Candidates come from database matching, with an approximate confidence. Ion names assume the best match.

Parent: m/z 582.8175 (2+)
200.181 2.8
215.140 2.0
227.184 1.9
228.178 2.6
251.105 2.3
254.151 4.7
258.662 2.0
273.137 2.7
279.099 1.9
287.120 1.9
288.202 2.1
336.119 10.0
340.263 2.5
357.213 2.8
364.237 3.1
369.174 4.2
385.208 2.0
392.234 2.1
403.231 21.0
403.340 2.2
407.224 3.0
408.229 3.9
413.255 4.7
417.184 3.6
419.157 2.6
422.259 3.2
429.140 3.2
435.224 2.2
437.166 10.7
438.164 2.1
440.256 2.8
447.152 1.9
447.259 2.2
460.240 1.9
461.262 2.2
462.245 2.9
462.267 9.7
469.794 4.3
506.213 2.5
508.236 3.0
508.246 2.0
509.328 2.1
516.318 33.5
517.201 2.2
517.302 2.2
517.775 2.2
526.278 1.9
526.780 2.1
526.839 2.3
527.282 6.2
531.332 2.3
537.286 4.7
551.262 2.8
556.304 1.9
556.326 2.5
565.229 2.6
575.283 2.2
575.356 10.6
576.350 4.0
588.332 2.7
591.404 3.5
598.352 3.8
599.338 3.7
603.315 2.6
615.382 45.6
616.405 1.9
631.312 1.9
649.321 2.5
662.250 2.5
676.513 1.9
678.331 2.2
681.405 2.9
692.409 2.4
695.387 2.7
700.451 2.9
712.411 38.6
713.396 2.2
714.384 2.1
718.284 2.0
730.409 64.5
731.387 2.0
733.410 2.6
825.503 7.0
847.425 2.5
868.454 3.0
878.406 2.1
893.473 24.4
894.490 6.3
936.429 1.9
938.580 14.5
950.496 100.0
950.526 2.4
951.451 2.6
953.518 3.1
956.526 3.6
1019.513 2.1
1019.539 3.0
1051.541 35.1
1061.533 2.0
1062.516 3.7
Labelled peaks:
- 403.231: y3
- 516.318: y4
- 615.382: y5
- 730.409: y6
- 893.473: y7
- 950.496: y8
- 1051.541: y9
- 526.278: y9 2+
- 215.140: b2
- 435.224: b4
- 649.321: b6
- 598.352: y5-NH3
- 254.151: b3-H2O
- 631.312: b6-H2O
- 251.105: internal-YD-CO
- 279.099: internal-YD
- 336.119: internal-GYD
- 437.166: internal-TGYD
- 526.780: y9 2+ M+1
Suggested sequence: LTGYDVLLDR, probability 99%
Precursor mass error: +1.6 ppm
Intensity explained: 56%
Backbone bonds with an ion: 7 of 9
Measured neutral mass: 1163.620 Da
Specificity: one end was not made by the enzyme

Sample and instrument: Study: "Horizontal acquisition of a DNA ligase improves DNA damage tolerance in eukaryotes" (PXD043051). The analysed material came from Adineta vaga. Sample conditions: material: whole animal soluble protein extract. enzyme=trypsin. Mass spectrometer: timsTOF Pro.